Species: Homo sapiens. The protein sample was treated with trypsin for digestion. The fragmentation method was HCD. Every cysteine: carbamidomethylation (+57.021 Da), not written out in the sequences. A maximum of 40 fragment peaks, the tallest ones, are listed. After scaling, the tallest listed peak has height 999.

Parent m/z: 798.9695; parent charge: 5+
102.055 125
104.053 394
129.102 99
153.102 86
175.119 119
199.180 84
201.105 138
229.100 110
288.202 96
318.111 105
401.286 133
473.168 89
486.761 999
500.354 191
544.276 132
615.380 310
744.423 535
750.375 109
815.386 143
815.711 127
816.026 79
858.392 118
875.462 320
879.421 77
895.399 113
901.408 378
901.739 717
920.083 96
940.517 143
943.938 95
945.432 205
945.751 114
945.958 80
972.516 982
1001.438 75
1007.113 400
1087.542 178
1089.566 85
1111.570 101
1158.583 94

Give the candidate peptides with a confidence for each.
LIIREEADGNKMEEEEGAKGEDEEMADPMEDVIIR - near certain

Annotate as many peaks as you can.
y8^2	486.761
y8	972.516
b24^3+i	901.739
y6	744.423
b27^3	1007.113
Imm-M	104.053
b24^3	901.408
y7	875.462
y5	615.380
y4	500.354
y9	1087.542
b8	940.517
PM-CO internal	201.105
y3	401.286
y9^2	544.276
Imm-E	102.055
y1	175.119
b23^3	858.392
PM internal	229.100
b13^2	750.375
MAD internal	318.111
b10	1111.570
y2	288.202
b16^2	943.938
y10	1158.583
DPME internal	473.168
a2	199.180
b15^2	879.421

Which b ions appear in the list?
b8, b10, b13, b15, b16, b23, b24 and b27.